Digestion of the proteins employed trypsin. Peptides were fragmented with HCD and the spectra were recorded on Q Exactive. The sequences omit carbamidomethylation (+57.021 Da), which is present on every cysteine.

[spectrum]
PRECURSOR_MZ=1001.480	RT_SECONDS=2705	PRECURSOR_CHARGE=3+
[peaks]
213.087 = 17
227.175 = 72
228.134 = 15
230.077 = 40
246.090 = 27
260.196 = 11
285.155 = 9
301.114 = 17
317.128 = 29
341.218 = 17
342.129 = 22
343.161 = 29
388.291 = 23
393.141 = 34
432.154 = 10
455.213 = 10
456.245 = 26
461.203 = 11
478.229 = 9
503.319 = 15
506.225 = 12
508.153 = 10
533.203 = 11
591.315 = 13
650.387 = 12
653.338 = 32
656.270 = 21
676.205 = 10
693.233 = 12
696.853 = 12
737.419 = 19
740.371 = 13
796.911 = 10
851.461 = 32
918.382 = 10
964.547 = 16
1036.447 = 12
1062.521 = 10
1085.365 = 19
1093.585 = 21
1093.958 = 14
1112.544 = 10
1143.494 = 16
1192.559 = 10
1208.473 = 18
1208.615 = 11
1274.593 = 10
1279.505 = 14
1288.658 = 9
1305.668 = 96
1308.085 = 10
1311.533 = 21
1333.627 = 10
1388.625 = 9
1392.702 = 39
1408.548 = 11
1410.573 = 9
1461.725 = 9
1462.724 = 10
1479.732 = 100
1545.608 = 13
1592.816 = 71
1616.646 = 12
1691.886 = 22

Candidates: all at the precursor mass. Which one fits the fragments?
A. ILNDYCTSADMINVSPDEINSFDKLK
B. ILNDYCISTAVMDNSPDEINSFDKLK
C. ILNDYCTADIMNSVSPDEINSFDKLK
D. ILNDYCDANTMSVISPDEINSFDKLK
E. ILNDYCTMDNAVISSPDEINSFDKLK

E. Counting the matched b and y ions gives 19 for A, 19 for B, 19 for C, 21 for D and 25 for E.

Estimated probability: 99%
Interpreted peaks: 1479.732 y13 | 1305.668 y11 | 227.175 b2 | 1592.816 y14 | 230.077 internal ND | 1392.702 y12 | 393.141 internal NDY | 653.338 y11++ | 851.461 y7 | 343.161 internal LND | 456.245 b4 | 388.291 y3 | 342.129 internal PDE | 1691.886 y15 | 1311.533 b11 | 1093.585 y9 | 737.419 y6 | 301.114 internal DNA | 341.218 b3 | 213.087 internal PD | 964.547 y8 | 228.134 internal LN | 503.319 y4 | 740.371 y13++ | 506.225 internal LNDY | 696.853 y12++ | 650.387 y5 | 1208.615 y10 | 260.196 y2 | 1462.724 y13-H2O 13C | 455.213 internal PDEI | 508.153 internal CTMD | 1112.544 y20++ | 432.154 internal MDNA | 1192.559 y21++ | 796.911 y14++ | 1388.625 y24++ | 285.155 internal NAV | 478.229 internal SFDK | 1461.725 y13-H2O